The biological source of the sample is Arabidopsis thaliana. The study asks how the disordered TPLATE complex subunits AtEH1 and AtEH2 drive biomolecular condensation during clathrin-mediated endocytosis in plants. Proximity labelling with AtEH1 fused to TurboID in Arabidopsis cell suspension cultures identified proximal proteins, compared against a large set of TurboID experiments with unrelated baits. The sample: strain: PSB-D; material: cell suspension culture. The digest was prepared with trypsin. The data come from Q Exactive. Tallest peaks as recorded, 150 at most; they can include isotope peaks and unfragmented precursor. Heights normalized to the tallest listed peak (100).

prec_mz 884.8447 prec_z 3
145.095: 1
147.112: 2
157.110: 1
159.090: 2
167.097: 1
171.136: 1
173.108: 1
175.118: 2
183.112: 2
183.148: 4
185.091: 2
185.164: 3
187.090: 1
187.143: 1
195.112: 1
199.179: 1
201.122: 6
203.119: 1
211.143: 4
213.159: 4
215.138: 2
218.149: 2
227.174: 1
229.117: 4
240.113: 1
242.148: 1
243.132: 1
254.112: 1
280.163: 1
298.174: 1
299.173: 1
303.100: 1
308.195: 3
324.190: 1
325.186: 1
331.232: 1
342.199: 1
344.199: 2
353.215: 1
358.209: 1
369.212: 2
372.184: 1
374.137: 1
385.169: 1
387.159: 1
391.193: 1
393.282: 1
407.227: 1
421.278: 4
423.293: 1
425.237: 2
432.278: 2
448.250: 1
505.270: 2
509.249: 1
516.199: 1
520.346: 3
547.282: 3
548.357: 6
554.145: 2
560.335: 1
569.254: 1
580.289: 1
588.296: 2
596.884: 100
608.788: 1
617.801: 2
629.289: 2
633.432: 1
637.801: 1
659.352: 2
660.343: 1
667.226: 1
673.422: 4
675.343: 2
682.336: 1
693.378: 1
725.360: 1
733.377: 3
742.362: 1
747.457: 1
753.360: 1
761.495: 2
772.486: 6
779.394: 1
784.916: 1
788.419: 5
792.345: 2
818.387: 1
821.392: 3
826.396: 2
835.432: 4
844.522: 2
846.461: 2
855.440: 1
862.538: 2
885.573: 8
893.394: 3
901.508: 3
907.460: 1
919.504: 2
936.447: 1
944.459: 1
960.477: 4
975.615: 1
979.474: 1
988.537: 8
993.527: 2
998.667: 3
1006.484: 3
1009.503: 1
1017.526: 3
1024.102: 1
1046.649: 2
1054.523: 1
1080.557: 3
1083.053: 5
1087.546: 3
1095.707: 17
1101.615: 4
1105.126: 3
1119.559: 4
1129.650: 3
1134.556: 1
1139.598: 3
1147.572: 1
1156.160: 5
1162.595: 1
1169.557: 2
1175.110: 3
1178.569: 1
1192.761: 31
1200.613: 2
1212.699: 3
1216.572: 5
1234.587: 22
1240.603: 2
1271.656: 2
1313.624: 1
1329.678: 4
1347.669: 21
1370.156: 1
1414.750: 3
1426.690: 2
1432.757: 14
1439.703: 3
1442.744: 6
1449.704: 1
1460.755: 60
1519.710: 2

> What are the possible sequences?
EVLTYIERDDILPPIIVLQTLAK (99%)

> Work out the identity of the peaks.
147.112 -> y(1) +K, 218.149 -> y(2) +A, 331.232 -> y(3) +L, 432.278 -> y(4) +T, 560.335 -> y(5) +Q, 673.422 -> y(6) +L, 772.486 -> y(7) +V, 1095.707 -> y(10) +PII, 548.357 -> y(10)++, 1192.761 -> y(11) +P, 596.884 -> y(11)++, 1024.102 -> y(18)++, 1156.160 -> y(20)++ +TY, 1212.699 -> y(21)++ +L, 229.117 -> b(2) +EV, 342.199 -> b(3) +L, 1119.559 -> b(9), 1234.587 -> b(10) +D, 617.801 -> b(10)++, 1347.669 -> b(11) +I, 1460.755 -> b(12) +L, 324.190 -> b(3)-H2O, 425.237 -> b(4)-H2O, 588.296 -> b(5)-H2O, 1216.572 -> b(10)-H2O, 608.788 -> b(10)-H2O++, 1442.744 -> b(12)-H2O, 201.122 -> a(2), 1432.757 -> a(12), 183.148 -> LP-CO internal, 185.164 -> VL-CO internal, 187.143 -> LT-CO internal, 195.112 -> PP internal, 199.179 -> IL-CO internal, 211.143 -> LP internal, 213.159 -> VL internal, 215.138 -> LT internal, 227.174 -> IL internal, 242.148 -> LQ internal, 243.132 -> IE internal, 308.195 -> LPP internal, 387.159 -> RDD internal, 421.278 -> ILPP internal, 423.293 -> PIIV internal, 516.199 -> ERDD internal, 520.346 -> PPIIV internal, 633.432 -> PPIIVL internal
Looks chimeric with: TAQALMDFNREELPLFILANWR, 3+, precursor 883.46. Ions: 175.118 -> y(1), 372.184 -> b(4), 919.504 -> y(7), 1129.650 -> y(9), 1519.710 -> b(13)